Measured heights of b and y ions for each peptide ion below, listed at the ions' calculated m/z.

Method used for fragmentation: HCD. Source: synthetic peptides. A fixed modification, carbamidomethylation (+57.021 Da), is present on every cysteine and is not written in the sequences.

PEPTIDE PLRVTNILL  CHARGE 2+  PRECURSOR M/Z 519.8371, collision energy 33
132.102, 12% <y1> / 245.186, 21% <y2> / 341.206, 41% <b6 2+> / 367.245, 3% <b3> / 397.748, 18% <b7 2+>
466.314, 1% <b4> / 567.361, 4% <b5> / 681.404, 100% <b6> / 794.488, 95% <b7> / 828.530, 1% <y7>
907.572, 12% <b8>

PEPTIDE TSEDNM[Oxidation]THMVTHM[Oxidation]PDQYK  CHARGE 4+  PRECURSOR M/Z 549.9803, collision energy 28
147.113, 21% <y1> / 189.087, 83% <b2> / 399.179, 12% <y6 2+> / 438.235, 12% <y3> / 467.708, 17% <y7 2+>
468.213, 8% <y11 3+> / 518.232, 8% <y8 2+> / 588.922, 25% <y14 3+> / 627.264, 79% <y15 3+> / 633.286, 17% <y10 2+>
650.314, 92% <y5> / 670.278, 92% <y16 3+> / 699.289, 100% <y17 3+> / 701.816, 17% <y11 2+> / 752.340, 17% <y12 2+>
797.350, 25% <y6> / 940.392, 17% <y15 2+>

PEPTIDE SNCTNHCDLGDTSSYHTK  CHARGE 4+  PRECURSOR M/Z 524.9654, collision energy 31
147.113, 9% <y1> / 193.113, 2% <y3 2+> / 202.082, 56% <b2> / 248.160, 28% <y2> / 274.645, 3% <y4 2+>
318.161, 17% <y5 2+> / 361.677, 23% <y6 2+> / 362.113, 12% <b3> / 385.219, 38% <y3> / 412.201, 36% <y7 2+>
469.714, 12% <y8 2+> / 495.164, 10% <b8 2+> / 498.225, 26% <y9 2+> / 507.553, 2% <y13 3+> / 545.567, 7% <y14 3+>
548.283, 39% <y4> / 554.767, 8% <y10 2+> / 579.250, 7% <y15 3+> / 632.593, 12% <y16 3+> / 635.315, 100% <y5>
637.730, 7% <b11 2+> / 688.254, 2% <b12 2+> / 692.296, 6% <y12 2+> / 714.262, 5% <b6> / 722.347, 94% <y6>
760.825, 3% <y13 2+> / 817.847, 5% <y14 2+> / 823.394, 46% <y7> / 868.371, 2% <y15 2+> / 938.421, 19% <y8>
989.320, 6% <b8> / 995.443, 42% <y9> / 1102.404, 2% <b9> / 1108.527, 2% <y10>

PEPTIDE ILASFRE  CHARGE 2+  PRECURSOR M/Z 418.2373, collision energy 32
227.175, 11% <b2> / 451.230, 3% <y3> / 538.262, 17% <y4> / 609.299, 100% <y5> / 722.383, 36% <y6>

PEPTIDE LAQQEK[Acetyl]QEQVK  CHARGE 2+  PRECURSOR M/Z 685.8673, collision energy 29
147.113, 53% <y1> / 185.128, 45% <b2> / 246.181, 35% <y2> / 313.187, 41% <b3> / 374.240, 27% <y3>
401.227, 7% <y6 2+> / 441.246, 15% <b4> / 465.748, 6% <y7 2+> / 499.251, 2% <b8 2+> / 503.282, 54% <y4>
529.777, 17% <y8 2+> / 570.288, 14% <b5> / 593.807, 49% <y9 2+> / 629.325, 20% <y10 2+> / 631.341, 66% <y5>
740.394, 9% <b6> / 801.446, 84% <y6> / 868.452, 6% <b7> / 930.489, 100% <y7> / 997.495, 5% <b8>
1058.548, 96% <y8> / 1125.553, 4% <b9> / 1186.606, 24% <y9> / 1224.622, 4% <b10> / 1257.643, 9% <y10>

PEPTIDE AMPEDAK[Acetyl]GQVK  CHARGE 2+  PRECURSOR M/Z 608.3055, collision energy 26
147.113, 1% <y1> / 203.085, 3% <b2> / 431.261, 2% <y4> / 507.267, 100% <y9 2+> / 572.787, 2% <y10 2+>
601.367, 1% <y5> / 672.404, 2% <y6> / 787.431, 7% <y7> / 916.473, 3% <y8> / 1013.526, 17% <y9>

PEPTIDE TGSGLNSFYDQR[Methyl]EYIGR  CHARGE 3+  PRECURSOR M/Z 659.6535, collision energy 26
159.076, 14% <b2> / 246.108, 6% <b3> / 303.130, 4% <b4> / 416.214, 6% <b5> / 468.257, 32% <y7 2+>
525.770, 4% <y8 2+> / 530.257, 1% <b6> / 607.302, 19% <y9 2+> / 637.330, 1% <y5> / 680.836, 21% <y10 2+>
724.352, 47% <y11 2+> / 781.373, 100% <y12 2+> / 837.915, 21% <y13 2+> / 866.426, 44% <y14 2+> / 909.942, 41% <y15 2+>
938.453, 15% <y16 2+> / 1042.448, 3% <b10>

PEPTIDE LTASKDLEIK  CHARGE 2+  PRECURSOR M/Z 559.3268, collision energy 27
147.113, 31% <y1> / 215.139, 33% <b2> / 260.197, 63% <y2> / 373.208, 4% <b4> / 389.239, 3% <y3>
416.742, 7% <y7 2+> / 452.261, 65% <y8 2+> / 501.303, 3% <b5> / 502.324, 17% <y4> / 502.785, 100% <y9 2+>
616.330, 14% <b6> / 617.350, 18% <y5> / 729.414, 4% <b7> / 745.445, 12% <y6> / 832.477, 42% <y7>
858.457, 57% <b8> / 903.515, 79% <y8> / 971.541, 22% <b9> / 1004.562, 19% <y9>

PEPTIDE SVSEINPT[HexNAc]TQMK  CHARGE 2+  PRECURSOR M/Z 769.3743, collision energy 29
187.108, 56% <b2> / 274.140, 36% <b3> / 403.182, 45% <b4> / 516.266, 31% <b5> / 908.439, 34% <y6>
1022.482, 100% <y7>

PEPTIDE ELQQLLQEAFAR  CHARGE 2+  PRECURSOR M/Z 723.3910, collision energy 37
175.119, 26% <y1> / 243.134, 10% <b2> / 246.156, 14% <y2> / 371.193, 17% <b3> / 393.224, 15% <y3>
464.262, 38% <y4> / 499.251, 7% <b4> / 593.304, 49% <y5> / 612.335, 5% <b5> / 721.363, 67% <y6>
834.447, 100% <y7> / 947.531, 64% <y8> / 1075.589, 43% <y9> / 1203.648, 14% <y10>

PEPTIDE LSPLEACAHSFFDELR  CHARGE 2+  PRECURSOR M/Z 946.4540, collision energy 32
175.119, 18% <y1> / 201.123, 6% <b2> / 288.203, 34% <y2> / 298.176, 10% <b3> / 417.246, 35% <y3>
525.754, 5% <y8 2+> / 532.273, 8% <y4> / 540.303, 6% <b5> / 561.272, 1% <y9 2+> / 611.340, 6% <b6>
641.288, 6% <y10 2+> / 676.806, 16% <y11 2+> / 679.341, 11% <y5> / 741.328, 19% <y12 2+> / 771.371, 2% <b7>
797.870, 9% <y13 2+> / 802.856, 2% <b14 2+> / 826.409, 18% <y6> / 842.408, 2% <b8> / 846.396, 100% <y14 2+>
889.912, 20% <y15 2+> / 913.441, 52% <y7> / 979.467, 5% <b9> / 1050.500, 51% <y8> / 1066.499, 2% <b10>
1121.537, 32% <y9> / 1281.568, 36% <y10> / 1352.605, 40% <y11> / 1475.662, 1% <b13> / 1481.648, 20% <y12>
1594.732, 7% <y13> / 1604.705, 2% <b14> / 1691.785, 5% <y14>